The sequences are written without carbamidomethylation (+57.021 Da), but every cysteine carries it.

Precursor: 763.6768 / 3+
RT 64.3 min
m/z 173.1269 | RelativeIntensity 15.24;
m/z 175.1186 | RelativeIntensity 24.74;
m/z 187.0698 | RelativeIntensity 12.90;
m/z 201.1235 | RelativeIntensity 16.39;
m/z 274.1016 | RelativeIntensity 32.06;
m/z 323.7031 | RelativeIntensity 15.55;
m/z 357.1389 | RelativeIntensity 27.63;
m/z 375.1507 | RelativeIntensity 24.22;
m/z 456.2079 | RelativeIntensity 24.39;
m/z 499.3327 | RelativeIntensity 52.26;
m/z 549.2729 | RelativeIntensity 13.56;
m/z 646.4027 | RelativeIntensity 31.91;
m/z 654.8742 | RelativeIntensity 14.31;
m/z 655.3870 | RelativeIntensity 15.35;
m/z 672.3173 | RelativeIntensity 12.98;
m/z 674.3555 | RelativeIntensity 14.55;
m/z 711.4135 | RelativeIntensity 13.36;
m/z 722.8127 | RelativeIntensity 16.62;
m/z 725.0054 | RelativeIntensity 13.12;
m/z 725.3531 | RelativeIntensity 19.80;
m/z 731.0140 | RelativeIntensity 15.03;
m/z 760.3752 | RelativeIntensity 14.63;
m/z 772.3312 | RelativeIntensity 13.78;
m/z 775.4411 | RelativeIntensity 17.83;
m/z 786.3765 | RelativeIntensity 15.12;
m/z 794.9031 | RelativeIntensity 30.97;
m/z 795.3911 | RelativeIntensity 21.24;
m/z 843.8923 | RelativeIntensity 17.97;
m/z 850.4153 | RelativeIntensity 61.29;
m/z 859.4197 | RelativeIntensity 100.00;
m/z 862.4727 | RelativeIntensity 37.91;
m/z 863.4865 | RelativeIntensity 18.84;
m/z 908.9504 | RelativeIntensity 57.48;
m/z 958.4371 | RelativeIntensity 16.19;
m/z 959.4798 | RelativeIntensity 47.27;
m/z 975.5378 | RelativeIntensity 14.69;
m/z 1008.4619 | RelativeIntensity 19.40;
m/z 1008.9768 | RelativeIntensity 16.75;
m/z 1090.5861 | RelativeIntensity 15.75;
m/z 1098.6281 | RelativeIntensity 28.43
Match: SGETVES[Phospho]GDEKDLSEFPVKR (98%)
PTMs: phosphorylation on S7 | Chemical formula: C93H150N25O40P | Calculated mass: 2288.0210 Da | Error: -5.4 ppm | Explained intensity: 69% | Bond coverage: 11 of 19 | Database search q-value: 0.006 | Observed mass: 2288.009 Da
Interpreted peaks:
m/z 173.1269 | RelativeIntensity 15.24 | ann internal-TV-CO;
m/z 175.1186 | RelativeIntensity 24.74 | ann y1;
m/z 187.0698 | RelativeIntensity 12.90 | ann internal-GE;
m/z 201.1235 | RelativeIntensity 16.39 | ann internal-TV;
m/z 274.1016 | RelativeIntensity 32.06 | ann b3;
m/z 323.7031 | RelativeIntensity 15.55 | ann y5++;
m/z 357.1389 | RelativeIntensity 27.63 | ann b4-H2O;
m/z 375.1507 | RelativeIntensity 24.22 | ann b4;
m/z 456.2079 | RelativeIntensity 24.39 | ann b5-H2O;
m/z 499.3327 | RelativeIntensity 52.26 | ann y4;
m/z 549.2729 | RelativeIntensity 13.56 | ann ?;
m/z 646.4027 | RelativeIntensity 31.91 | ann y5;
m/z 654.8742 | RelativeIntensity 14.31 | ann ?;
m/z 655.3870 | RelativeIntensity 15.35 | ann ?;
m/z 672.3173 | RelativeIntensity 12.98 | ann ?;
m/z 674.3555 | RelativeIntensity 14.55 | ann y11++;
m/z 711.4135 | RelativeIntensity 13.36 | ann ?;
m/z 722.8127 | RelativeIntensity 16.62 | ann ?;
m/z 725.0054 | RelativeIntensity 13.12 | ann ?;
m/z 725.3531 | RelativeIntensity 19.80 | ann ?;
m/z 731.0140 | RelativeIntensity 15.03 | ann parent-H3PO4+++;
m/z 760.3752 | RelativeIntensity 14.63 | ann y13++;
m/z 772.3312 | RelativeIntensity 13.78 | ann ?;
m/z 775.4411 | RelativeIntensity 17.83 | ann y6;
m/z 786.3765 | RelativeIntensity 15.12 | ann ?;
m/z 794.9031 | RelativeIntensity 30.97 | ann y14-H3PO4++;
m/z 795.3911 | RelativeIntensity 21.24 | ann ?;
m/z 843.8923 | RelativeIntensity 17.97 | ann y14++;
m/z 850.4153 | RelativeIntensity 61.29 | ann ?;
m/z 859.4197 | RelativeIntensity 100.00 | ann y15-H3PO4++;
m/z 862.4727 | RelativeIntensity 37.91 | ann y7;
m/z 863.4865 | RelativeIntensity 18.84 | ann ?;
m/z 908.9504 | RelativeIntensity 57.48 | ann y16-H3PO4++;
m/z 958.4371 | RelativeIntensity 16.19 | ann ?;
m/z 959.4798 | RelativeIntensity 47.27 | ann y17-H3PO4++;
m/z 975.5378 | RelativeIntensity 14.69 | ann ?;
m/z 1008.4619 | RelativeIntensity 19.40 | ann y17++;
m/z 1008.9768 | RelativeIntensity 16.75 | ann b19-H3PO4++;
m/z 1090.5861 | RelativeIntensity 15.75 | ann y9;
m/z 1098.6281 | RelativeIntensity 28.43 | ann ?

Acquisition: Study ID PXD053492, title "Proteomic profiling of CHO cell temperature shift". Sample from Cricetulus griseus. The sample: strain: CHO-K1 (monoclonal antibody producing); material: cells; medium: SFM-II; treatment: temperature shift to 31 °C. Enzyme used for proteolysis: trypsin. Acquisition: HCD on Orbitrap Eclipse.